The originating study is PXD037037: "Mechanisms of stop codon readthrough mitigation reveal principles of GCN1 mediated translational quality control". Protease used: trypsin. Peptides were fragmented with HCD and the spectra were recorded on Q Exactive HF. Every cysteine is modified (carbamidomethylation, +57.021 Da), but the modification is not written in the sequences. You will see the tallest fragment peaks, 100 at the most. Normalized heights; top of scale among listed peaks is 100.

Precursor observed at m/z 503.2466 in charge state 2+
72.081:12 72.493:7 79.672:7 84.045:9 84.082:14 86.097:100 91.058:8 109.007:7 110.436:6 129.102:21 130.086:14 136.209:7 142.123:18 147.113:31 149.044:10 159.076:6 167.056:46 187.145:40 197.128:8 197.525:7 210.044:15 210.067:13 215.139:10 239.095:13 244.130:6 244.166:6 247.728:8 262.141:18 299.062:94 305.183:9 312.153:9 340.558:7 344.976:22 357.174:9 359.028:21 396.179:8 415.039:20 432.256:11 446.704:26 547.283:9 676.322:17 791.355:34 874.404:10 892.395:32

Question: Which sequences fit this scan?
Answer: LTDEDREK - near certain, 99%

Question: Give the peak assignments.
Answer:
84.045 Imm-E-H2O
84.082 Imm-K-NH3
86.097 Imm-L/I
129.102 y1-H2O+
130.086 y1-NH3+
147.113 y1+
187.145 a2+
197.128 b2-H2O+
215.139 b2+
312.153 b3-H2O+
396.179 y6++
432.256 y3+
446.704 y7++
547.283 y4+
676.322 y5+
791.355 y6+
892.395 y7+